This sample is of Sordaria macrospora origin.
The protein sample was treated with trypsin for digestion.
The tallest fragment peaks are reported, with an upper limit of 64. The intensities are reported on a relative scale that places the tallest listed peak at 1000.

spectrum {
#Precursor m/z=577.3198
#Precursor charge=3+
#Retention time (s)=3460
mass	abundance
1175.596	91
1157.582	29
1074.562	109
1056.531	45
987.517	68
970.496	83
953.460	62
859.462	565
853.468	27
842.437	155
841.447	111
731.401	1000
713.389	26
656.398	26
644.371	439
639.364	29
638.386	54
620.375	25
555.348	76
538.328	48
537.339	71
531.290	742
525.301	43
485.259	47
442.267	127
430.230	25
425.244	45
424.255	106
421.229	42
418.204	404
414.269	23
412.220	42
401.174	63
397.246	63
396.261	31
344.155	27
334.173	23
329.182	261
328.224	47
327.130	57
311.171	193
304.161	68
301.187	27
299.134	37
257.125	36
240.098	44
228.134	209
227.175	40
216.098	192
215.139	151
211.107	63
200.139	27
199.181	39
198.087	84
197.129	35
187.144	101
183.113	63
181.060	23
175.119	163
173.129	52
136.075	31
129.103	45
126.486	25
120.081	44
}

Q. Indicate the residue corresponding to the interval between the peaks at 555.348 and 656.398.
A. A gap of 101.050 fits threonine (T), residue mass 101.048.

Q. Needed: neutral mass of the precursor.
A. A neutral mass of 1728.938 Da follows from (m/z − 1.00728) × 3.

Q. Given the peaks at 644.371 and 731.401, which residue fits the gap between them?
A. Observed 87.030, residue mass 87.032, matched to serine (S).

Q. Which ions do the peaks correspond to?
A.
| m/z | ion |
|---|---|
| 175.119 | y1 |
| 304.161 | y2 |
| 418.204 | y3 |
| 531.290 | y4 |
| 644.371 | y5 |
| 731.401 | y6 |
| 859.462 | y7 |
| 430.230 | y7++ |
| 987.517 | y8 |
| 1074.562 | y9 |
| 1175.596 | y10 |
| 228.134 | b2 |
| 329.182 | b3 |
| 442.267 | b4 |
| 555.348 | b5 |
| 656.398 | b6 |
| 401.174 | y3-NH3 |
| 713.389 | y6-H2O |
| 841.447 | y7-H2O |
| 842.437 | y7-NH3 |
| 421.229 | y7-H2O++ |
| 970.496 | y8-NH3 |
| 485.259 | y8-H2O++ |
| 1056.531 | y9-H2O |
| 1157.582 | y10-H2O |
| 211.107 | b2-NH3 |
| 311.171 | b3-H2O |
| 424.255 | b4-H2O |
| 425.244 | b4-NH3 |
| 537.339 | b5-H2O |
| 538.328 | b5-NH3 |
| 638.386 | b6-H2O |
| 639.364 | b6-NH3 |
| 853.468 | b8-H2O |
| 200.139 | a2 |
| 301.187 | a3 |
| 414.269 | a4 |
| 187.144 | internal TL-CO |
| 197.129 | internal TL-H2O |
| 198.087 | internal NT-H2O |
| 199.181 | internal LL-CO |
| 215.139 | internal TL |
| 216.098 | internal NT |
| 227.175 | internal LL |
| 257.125 | internal QQ |
| 328.224 | internal TLL |
| 344.155 | internal SQQ |

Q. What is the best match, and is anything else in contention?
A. LNTLLTSQQSLLNER (near certain)

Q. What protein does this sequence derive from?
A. Nucleoprotein TPR/MLP1 domain-containing protein (SMACR_00642, A0A8S8ZY40), residues 816 to 830.

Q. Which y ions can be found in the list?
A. y1, y2, y3, y4, y5, y6, y7, y8, y9 and y10.

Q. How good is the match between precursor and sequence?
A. Computed m/z 577.3196, giving +0.3 ppm error.